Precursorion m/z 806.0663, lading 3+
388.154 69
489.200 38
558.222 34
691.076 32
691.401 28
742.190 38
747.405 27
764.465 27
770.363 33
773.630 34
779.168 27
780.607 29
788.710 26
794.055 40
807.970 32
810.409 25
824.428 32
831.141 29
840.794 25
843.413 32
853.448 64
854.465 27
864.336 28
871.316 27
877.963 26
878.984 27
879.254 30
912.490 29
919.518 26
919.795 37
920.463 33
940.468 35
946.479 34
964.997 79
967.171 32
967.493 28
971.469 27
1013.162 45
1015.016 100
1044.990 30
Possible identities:
* [+42.0106]-MDVTSSSGGGDPRQIEETKPLLG [60%]
* none of these [40%]
Peak assignments: 1015.02 (y20 2+) | 388.15 (b3) | 489.20 (b4) | 864.34 (b9) | 558.22 (b5-H2O)

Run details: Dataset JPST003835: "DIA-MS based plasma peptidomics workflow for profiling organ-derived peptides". The material is from Mus musculus. Experimental condition: material: kidney; extract: endogenous peptide extract. Which protease was used? None; the peptides were measured undigested. Note that the instrument was timsTOF HT.